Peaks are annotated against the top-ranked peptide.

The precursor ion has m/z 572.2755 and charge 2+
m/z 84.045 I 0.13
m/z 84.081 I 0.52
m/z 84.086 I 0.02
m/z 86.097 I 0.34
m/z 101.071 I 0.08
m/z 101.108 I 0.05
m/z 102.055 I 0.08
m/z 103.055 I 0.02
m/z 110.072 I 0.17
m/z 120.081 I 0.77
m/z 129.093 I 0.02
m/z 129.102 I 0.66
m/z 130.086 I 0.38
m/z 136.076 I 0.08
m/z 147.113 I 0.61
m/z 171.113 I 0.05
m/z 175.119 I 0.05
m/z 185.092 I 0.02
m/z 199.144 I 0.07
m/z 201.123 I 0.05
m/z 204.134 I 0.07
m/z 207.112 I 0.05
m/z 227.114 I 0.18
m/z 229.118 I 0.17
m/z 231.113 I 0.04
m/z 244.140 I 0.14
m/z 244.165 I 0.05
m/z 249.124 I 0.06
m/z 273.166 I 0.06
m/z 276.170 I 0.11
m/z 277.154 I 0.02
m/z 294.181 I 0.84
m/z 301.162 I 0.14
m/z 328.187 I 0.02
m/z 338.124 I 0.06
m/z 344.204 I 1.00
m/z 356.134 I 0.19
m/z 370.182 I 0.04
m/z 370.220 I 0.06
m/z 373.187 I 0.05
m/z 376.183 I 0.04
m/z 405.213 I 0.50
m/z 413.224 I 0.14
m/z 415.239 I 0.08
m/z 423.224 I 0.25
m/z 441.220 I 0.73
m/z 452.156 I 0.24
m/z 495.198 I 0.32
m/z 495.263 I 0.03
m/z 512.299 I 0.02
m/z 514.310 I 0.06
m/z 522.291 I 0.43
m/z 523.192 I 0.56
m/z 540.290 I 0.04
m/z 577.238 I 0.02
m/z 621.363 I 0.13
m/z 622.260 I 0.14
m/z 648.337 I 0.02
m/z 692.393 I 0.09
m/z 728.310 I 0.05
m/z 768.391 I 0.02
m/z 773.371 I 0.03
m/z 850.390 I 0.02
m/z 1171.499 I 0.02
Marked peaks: 84.045 = immonium E-H2O, 84.081 = immonium K-NH3, 101.108 = immonium K, 102.055 = immonium E, 120.081 = immonium F, 129.102 = y1-H2O, 130.086 = y1-NH3, 147.113 = y1, 171.113 = AV internal, 199.144 = VV internal, 201.123 = VE-CO internal, 227.114 = b2-NH3, 229.118 = VE internal, 244.140 = b2, 273.166 = a3, 276.170 = y2-H2O, 277.154 = y2-NH3, 294.181 = y2, 301.162 = b3, 328.187 = VVE internal, 405.213 = y3-H2O, 423.224 = y3, 452.156 = b4, 495.198 = a5, 522.291 = y4, 523.192 = b5, 621.363 = y5, 622.260 = b6, 692.393 = y6
Rank 1: SRGC[+47.9847]AVVEFK
Confidence: 90%
Formula: C47H78N14O17S; Monoisotopic mass: 1142.5390 Da; Mass error: -2.2 ppm; Intensity explained: 67%; Protein match: Heterogeneous nuclear ribonucleoprotein M (HNRNPM, P52272); Residues: 111-120; Taxon: Homo sapiens; Precursor neutral mass: 1142.536 Da

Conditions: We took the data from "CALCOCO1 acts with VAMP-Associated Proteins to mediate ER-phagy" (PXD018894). Taxon: Homo sapiens. Experimental condition: strain: Flp-In T-REx HEK293; material: cell lysate; genotype: stable expression of EGFP-CALCOCO1; treatment: bait: EGFP-CALCOCO1; extract: GFP immunoprecipitate. Proteins were cut into peptides with trypsin. The instrument in this experiment was Q Exactive; ions were fragmented by HCD.